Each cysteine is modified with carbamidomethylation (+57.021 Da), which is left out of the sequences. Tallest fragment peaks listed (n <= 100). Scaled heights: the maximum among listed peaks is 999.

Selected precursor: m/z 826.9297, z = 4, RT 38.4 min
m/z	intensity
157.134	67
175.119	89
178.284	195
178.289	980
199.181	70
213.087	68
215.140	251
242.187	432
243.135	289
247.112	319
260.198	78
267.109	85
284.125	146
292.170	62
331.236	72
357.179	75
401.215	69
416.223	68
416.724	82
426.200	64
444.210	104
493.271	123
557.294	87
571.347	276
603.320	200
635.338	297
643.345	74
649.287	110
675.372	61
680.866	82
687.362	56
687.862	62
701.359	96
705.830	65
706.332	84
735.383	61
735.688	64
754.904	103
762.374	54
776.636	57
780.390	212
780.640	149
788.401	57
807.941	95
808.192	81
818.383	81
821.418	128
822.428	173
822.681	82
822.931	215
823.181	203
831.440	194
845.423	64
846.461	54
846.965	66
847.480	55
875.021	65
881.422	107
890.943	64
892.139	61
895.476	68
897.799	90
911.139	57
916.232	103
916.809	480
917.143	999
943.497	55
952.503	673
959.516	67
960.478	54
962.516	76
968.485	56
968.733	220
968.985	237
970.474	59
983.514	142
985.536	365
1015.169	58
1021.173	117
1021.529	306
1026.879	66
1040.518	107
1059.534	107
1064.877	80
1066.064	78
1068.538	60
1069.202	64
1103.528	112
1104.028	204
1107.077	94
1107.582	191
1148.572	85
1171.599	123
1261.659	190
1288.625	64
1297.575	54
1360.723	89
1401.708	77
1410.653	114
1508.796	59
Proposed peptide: LENSLGGIKDM[Oxidation]GGLPDALFVIDADHEHIAIK
Probability correct: 0.99
Other candidates: none found
Modified residues: oxidation on M11; Elemental formula: C146H234N38O47S; Calculated mass: 3303.6809 Da; Share of listed intensity explained: 46%; Bonds covered: 16 of 30; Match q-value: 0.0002; Protein's organism: Escherichia coli; Stretches of unproven order: L1-E2, G7-M11, P15-D16, A17-F19, D22-A23, H25-I28, I30-K31
Peak identities:
ion	m/z
a2	215.140
y2-H2O	242.187
b2	243.135
y2	260.198
internal PDA	284.125
y3	331.236
b3	357.179
b4-H2O	426.200
b4	444.210
b5	557.294
y17^3+	635.338
internal PDALFV	643.345
y12^2+	680.866
b14^2+	701.359
prec-H2O^4+	822.428
prec-NH3^4+	822.681
prec-NH3^4+ iso1	822.931
prec-NH3^4+ iso2	823.181
y15^2+	846.461
y15^2+ iso1	846.965
y7	847.480
b18-NH3^2+	890.943
y25^3+	897.799
y26^3+	916.809
y26^3+ iso1	917.143
y17-H2O^2+	943.497
y17^2+	952.503
y8	962.516
y28^3+	983.514
y29^3+	1021.529
y20^2+	1066.064
y10	1148.572
y11	1261.659
b13	1288.625
y12	1360.723
b14	1401.708

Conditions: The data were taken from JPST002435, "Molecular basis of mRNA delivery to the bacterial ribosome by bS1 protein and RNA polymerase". The sample was sourced from Escherichia coli. Recorded for this sample: fraction: peptide SEC fraction 6. Digestion enzyme: trypsin. The instrument was Orbitrap Fusion Lumos, and the fragmentation method was HCD.